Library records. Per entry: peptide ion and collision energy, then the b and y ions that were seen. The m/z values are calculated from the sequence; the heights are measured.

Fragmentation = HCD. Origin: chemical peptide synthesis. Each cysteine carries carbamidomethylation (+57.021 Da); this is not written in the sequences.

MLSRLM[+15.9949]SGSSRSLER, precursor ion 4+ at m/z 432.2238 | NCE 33
[
#1 494.588 100 y13+++
#2 532.283 94 y14+++
#3 175.119 26 y1+
#4 489.752 18 y9++
#5 504.278 13 y4+
#6 446.236 12 y8++
#7 619.812 6 y11++
#8 245.132 5 b2+
#9 563.269 4 y10++
#10 417.246 4 y3+
#11 374.209 4 y6++
#12 601.349 3 b5+
#13 304.162 3 y2+
#14 465.577 2 y12+++
#15 417.725 2 y7++
#16 488.265 2 b4+
#17 711.863 1 b13++
#18 655.321 1 b12++
#19 330.693 1 y5++
]

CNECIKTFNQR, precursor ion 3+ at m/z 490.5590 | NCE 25
[
#1 598.298 100 y9++
#2 655.320 78 y10++
#3 665.337 67 y5+
#4 533.777 60 y8++
#5 397.219 44 y6++
#6 564.289 40 y4+
#7 417.220 39 y3+
#8 275.081 23 b2+
#9 453.761 21 y7++
#10 404.123 16 b3+
#11 564.154 13 b4+
#12 793.432 12 y6+
#13 175.119 11 y1+
#14 303.178 8 y2+
#15 453.694 8 b7++
#16 677.238 8 b5+
#17 282.648 7 y4++
#18 333.172 7 y5++
#19 403.170 3 b6++
#20 209.114 2 y3++
]

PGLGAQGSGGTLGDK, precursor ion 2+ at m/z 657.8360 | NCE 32
[
#1 791.389 100 y9+
#2 155.081 99 b2+
#3 1047.506 69 y12+
#4 319.161 52 y3+
#5 268.166 46 b3+
#6 919.448 33 y10+
#7 396.224 32 b5+
#8 325.187 30 b4+
#9 147.113 27 y1+
#10 1217.612 26 y14+
#11 647.336 24 y7+
#12 990.485 24 y11+
#13 524.283 22 b6+
#14 734.368 21 y8+
#15 432.245 20 y4+
#16 262.140 18 y2+
#17 1160.591 12 y13+
#18 1168.559 10 b14+
#19 590.314 10 y6+
#20 580.799 9 y13++
#21 883.427 9 b11+
#22 581.304 8 b7+
#23 533.293 8 y5+
#24 996.511 6 b12+
#25 609.310 5 y14++
#26 460.228 4 y10++
#27 668.336 4 b8+
#28 782.379 2 b10+
#29 495.746 2 y11++
#30 1053.532 1 b13+
#31 725.358 1 b9+
]

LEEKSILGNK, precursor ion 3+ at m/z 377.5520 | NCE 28
[
#1 500.271 100 b4+
#2 431.261 60 y4+
#3 147.113 52 y1+
#4 509.282 48 y9++
#5 318.177 48 y3+
#6 631.377 38 y6+
#7 435.750 35 b8++
#8 131.081 27 y2++
#9 243.134 22 b2+
#10 261.156 20 y2+
#11 372.177 19 b3+
]

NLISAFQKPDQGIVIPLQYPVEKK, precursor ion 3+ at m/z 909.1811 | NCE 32
[
#1 1101.630 100 y9+
#2 228.134 93 b2+
#3 341.218 62 b3+
#4 600.372 57 y5+
#5 551.319 42 y9++
#6 763.435 20 y6+
#7 650.338 16 b12++
#8 1214.714 15 y10+
#9 275.208 13 y2+
#10 1313.783 12 y11+
#11 1193.162 11 y21++
#12 1299.669 9 b12+
#13 891.493 9 y7+
#14 1824.027 9 y16+
#15 428.250 8 b4+
#16 607.861 7 y10++
#17 404.250 6 y3+
#18 1004.578 6 y8+
#19 774.414 6 b7+
#20 1249.704 5 y22++
#21 646.356 5 b6+
#22 976.564 5 y17++
#23 499.287 5 b5+
#24 1412.753 5 b13+
#25 706.880 4 b13++
#26 1511.822 4 b14+
#27 147.113 4 y1+
#28 1114.128 4 y19++
#29 1624.906 3 b15+
#30 1483.888 3 y13+
#31 756.414 3 b14++
#32 1149.646 3 y20++
#33 502.792 3 y8++
#34 912.517 2 y16++
#35 500.285 2 b9++
#36 446.250 1 y7++
#37 1611.947 1 y14+
#38 861.483 1 b16++
#39 1242.648 1 b11+
#40 621.828 1 b11++
#41 1426.867 1 y12+
#42 657.395 1 y11++
#43 1040.594 1 y18++
#44 1952.122 1 y17+
#45 806.477 1 y14++
#46 382.221 1 y6++
]

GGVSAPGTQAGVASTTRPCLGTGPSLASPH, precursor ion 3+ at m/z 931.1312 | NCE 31
[
#1 1210.603 100 y25++
#2 253.130 37 y2+
#3 372.188 21 b5+
#4 1019.013 19 y21++
#5 905.449 16 y18++
#6 983.494 16 y20++
#7 156.077 11 y1+
#8 1083.042 10 y22++
#9 340.162 10 y3+
#10 1133.566 6 y23++
#11 611.315 5 y6+
#12 826.415 4 y16++
#13 1246.122 4 y26++
#14 1162.077 4 y24++
#15 765.389 4 y8+
#16 708.367 4 y7+
#17 301.151 4 b4+
#18 214.119 4 b3+
#19 869.931 4 y17++
]

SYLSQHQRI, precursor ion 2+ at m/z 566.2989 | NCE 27
[
#1 768.411 100 y6+
#2 881.495 50 y7+
#3 251.103 48 b2+
#4 553.320 45 y4+
#5 441.251 39 y7++
#6 384.709 31 y6++
#7 681.379 28 y5+
]

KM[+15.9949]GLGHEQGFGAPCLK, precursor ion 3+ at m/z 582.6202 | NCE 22
[
#1 809.379 100 y15++
#2 449.216 47 b8++
#3 551.261 42 b10++
#4 615.290 38 b12++
#5 849.429 36 y8+
#6 517.280 32 y4+
#7 645.339 31 y6+
#8 385.187 29 b7++
#9 640.324 21 b6+
#10 800.374 19 b15++
#11 477.727 18 b9++
#12 792.407 10 y7+
#13 553.769 8 y10++
#14 735.862 8 y14++
#15 977.487 7 y9+
#16 260.197 5 y2+
#17 489.247 5 y9++
#18 147.113 5 y1+
]

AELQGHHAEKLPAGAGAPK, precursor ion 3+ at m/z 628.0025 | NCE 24
[
#1 607.817 100 b11++
#2 668.373 83 y8+
#3 551.275 32 b10++
#4 334.690 28 y8++
#5 841.460 25 y17++
#6 720.889 22 y15++
#7 201.087 16 b2+
#8 819.921 15 b17++
#9 784.918 15 y16++
#10 244.166 12 y2+
#11 781.457 9 y9+
#12 623.849 8 y13++
#13 391.232 6 y9++
#14 692.378 6 y14++
#15 314.171 5 b3+
#16 571.320 4 y7+
#17 500.283 4 y6+
#18 973.449 4 b9+
#19 1214.628 4 b11+
#20 1101.544 4 b10+
#21 455.279 4 y10++
#22 487.228 3 b9++
#23 555.319 3 y12++
#24 636.310 3 b6+
#25 773.369 3 b7+
#26 656.344 3 b12++
#27 691.862 3 b13++
#28 442.230 2 b4+
#29 844.406 2 b8+
#30 720.373 2 b14++
#31 909.552 1 y10+
#32 519.801 1 y11++
#33 1038.594 1 y11+
#34 784.402 1 b16++
#35 147.113 1 y1+
#36 372.224 1 y4+
#37 905.982 1 y18++
#38 443.261 1 y5+
#39 422.707 1 b8++
#40 755.892 1 b15++
]

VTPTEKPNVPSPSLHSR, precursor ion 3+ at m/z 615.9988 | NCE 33
[
#1 880.464 100 y8+
#2 823.436 54 y15++
#3 696.379 48 y6+
#4 1190.628 44 y11+
#5 348.693 42 y6++
#6 201.123 30 b2+
#7 783.411 22 y7+
#8 440.735 22 y8++
#9 659.865 12 y12++
#10 774.910 10 y14++
#11 599.326 9 y5+
#12 399.210 8 y3+
#13 595.817 7 y11++
#14 724.386 6 y13++
#15 724.393 6 b14++
#16 175.119 5 y1+
#17 512.294 5 y4+
#18 392.209 5 y7++
#19 867.457 4 b8+
#20 262.151 3 y2+
#21 1093.575 3 y10+
#22 979.532 3 y9+
#23 200.109 1 y3++
#24 300.167 1 y5++
]

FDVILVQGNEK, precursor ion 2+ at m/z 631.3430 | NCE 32
[
#1 787.431 100 y7+
#2 263.103 78 b2+
#3 674.347 72 y6+
#4 362.171 71 b3+
#5 900.515 55 y8+
#6 575.278 33 y5+
#7 447.220 31 y4+
#8 999.583 18 y9+
#9 475.255 18 b4+
#10 1114.610 8 y10+
#11 390.198 8 y3+
#12 588.339 5 b5+
#13 147.113 4 y1+
#14 276.155 3 y2+
#15 394.219 1 y7++
#16 687.408 1 b6+
#17 450.761 1 y8++
#18 337.677 1 y6++
]

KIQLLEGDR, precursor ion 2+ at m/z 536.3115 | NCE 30
[
#1 830.437 100 y7+
#2 943.521 50 y8+
#3 702.378 42 y6+
#4 589.294 30 y5+
#5 476.210 20 y4+
#6 175.119 16 y1+
#7 347.167 15 y3+
#8 242.186 11 b2+
#9 897.504 6 b8+
#10 370.245 6 b3+
#11 483.329 6 b4+
#12 596.413 4 b5+
#13 725.456 3 b6+
#14 415.722 2 y7++
#15 472.264 1 y8++
#16 295.151 1 y5++
#17 290.146 1 y2+
]

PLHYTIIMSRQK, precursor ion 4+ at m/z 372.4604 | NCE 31
[
#1 649.345 100 y5+
#2 518.305 73 y4+
#3 348.203 49 b3+
#4 762.429 43 y6+
#5 381.718 28 y6++
#6 325.176 19 y5++
#7 612.314 17 b5+
#8 306.661 12 b5++
#9 147.113 11 y1+
#10 438.260 9 y7++
#11 511.266 9 b4+
#12 426.233 8 y10+++
#13 174.605 8 b3++
#14 488.784 6 y8++
#15 725.398 5 b6+
#16 431.272 4 y3+
#17 875.513 4 y7+
#18 570.316 4 y9++
#19 256.137 4 b4++
#20 259.656 2 y4++
#21 638.845 2 y10++
#22 485.265 2 b8++
#23 463.927 2 y11+++
#24 211.144 2 b2+
#25 976.561 2 y8+
#26 275.171 1 y2+
#27 363.203 1 b6++
#28 216.140 1 y3++
]